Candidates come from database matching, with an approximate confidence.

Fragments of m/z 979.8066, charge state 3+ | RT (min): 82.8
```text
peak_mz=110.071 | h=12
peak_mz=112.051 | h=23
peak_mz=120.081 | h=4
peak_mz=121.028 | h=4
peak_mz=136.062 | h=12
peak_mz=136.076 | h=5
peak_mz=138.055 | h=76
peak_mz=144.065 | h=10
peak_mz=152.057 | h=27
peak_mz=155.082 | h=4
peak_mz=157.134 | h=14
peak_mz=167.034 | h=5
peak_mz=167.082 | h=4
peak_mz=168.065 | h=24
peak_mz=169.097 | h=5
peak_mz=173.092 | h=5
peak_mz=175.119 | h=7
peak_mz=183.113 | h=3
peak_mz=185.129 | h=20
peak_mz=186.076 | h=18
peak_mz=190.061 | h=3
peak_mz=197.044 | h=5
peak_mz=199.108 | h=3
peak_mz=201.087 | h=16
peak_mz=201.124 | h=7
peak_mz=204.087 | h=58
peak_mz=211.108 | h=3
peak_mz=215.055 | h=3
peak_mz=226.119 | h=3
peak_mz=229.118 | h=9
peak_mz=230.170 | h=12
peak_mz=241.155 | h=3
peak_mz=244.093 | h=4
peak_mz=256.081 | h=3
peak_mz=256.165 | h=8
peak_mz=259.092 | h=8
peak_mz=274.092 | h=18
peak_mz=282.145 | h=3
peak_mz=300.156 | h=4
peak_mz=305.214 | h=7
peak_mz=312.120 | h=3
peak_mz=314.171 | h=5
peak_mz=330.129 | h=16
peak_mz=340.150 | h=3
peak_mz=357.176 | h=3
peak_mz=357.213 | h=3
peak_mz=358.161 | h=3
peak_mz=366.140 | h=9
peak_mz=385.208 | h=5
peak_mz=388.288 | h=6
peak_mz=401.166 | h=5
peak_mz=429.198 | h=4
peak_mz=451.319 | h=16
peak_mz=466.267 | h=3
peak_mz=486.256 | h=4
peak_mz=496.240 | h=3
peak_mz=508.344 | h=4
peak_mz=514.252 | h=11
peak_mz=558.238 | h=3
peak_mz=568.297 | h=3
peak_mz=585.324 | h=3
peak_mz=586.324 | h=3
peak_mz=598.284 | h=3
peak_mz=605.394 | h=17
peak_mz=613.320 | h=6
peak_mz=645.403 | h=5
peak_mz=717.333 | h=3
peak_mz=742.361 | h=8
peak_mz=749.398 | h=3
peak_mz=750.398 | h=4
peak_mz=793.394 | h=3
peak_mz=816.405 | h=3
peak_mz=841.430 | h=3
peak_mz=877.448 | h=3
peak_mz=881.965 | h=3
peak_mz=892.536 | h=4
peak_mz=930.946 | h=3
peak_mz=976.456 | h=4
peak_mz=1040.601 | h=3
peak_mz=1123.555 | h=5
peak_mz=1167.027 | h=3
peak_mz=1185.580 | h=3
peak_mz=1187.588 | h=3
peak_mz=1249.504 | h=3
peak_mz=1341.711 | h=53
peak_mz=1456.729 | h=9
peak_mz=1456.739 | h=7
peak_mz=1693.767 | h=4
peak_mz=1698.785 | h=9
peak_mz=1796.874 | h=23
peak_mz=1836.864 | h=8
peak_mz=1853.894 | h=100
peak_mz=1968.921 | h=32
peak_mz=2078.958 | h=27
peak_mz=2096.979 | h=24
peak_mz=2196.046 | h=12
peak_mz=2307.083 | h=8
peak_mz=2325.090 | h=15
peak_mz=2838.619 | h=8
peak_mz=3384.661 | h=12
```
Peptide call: ALAEEVEVQDGPNEDGNMFMRPGK(+304.21)
Posterior probability: 0.99
Other contenders: nothing close
Modified residues: a TMTpro tag on K24
Elemental formula: C118[13C]7H198N32[15N]2O43S2
Calculated monoisotopic mass: 2936.3969 Da
Precursor error: +0.4 ppm
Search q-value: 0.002
From protein: Cytochrome c-1 (Cyc1, D3ZFQ8)
Position in protein: 148-171
Organism: Rattus norvegicus
Neutral mass: 2936.398 Da
Matched peaks:
120.08  F immonium
155.08  int. GP
157.13  a2
173.09  int. AE-CO
185.13  b2
201.09  int. AE
201.12  int. EV-CO
211.11  int. EV-H2O
229.12  int. EV
244.09  int. QD
256.17  b3
259.09  int. EE
305.21  intact tag
312.12  int. AEE-H2O
314.17  int. LAE
330.13  int. AEE
340.15  int. EEV-H2O
357.18  int. EVQ
357.21  a4
358.16  int. EEV
385.21  b4
429.20  int. AEEV
451.32  y1
486.26  a5
496.24  b5-H2O
508.34  y2
514.25  b5
585.32  a6
605.39  y3
613.32  b6
742.36  b7
793.39  y11 2+
841.43  b8
892.54  y5
976.46  y15-NH3 2+
1341.71  y9
1456.74  y10
1796.87  y13
1836.86  y14-NH3
1853.89  y14
1968.92  y15
2078.96  y16-H2O
2096.98  y16
2196.05  y17
2307.08  y18-H2O
2325.09  y18

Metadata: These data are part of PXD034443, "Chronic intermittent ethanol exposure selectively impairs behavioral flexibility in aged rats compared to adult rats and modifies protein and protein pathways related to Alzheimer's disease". The analysed material came from Rattus norvegicus. The sample: material: hippocampus; time: young adult (8 weeks old at start); extract: phosphopeptide enrichment; tmt mix: ethanol gavage and water gavage rats; fraction: 10. Proteins were subjected to digestion with trypsin. The mass spectrometer was Q Exactive HF.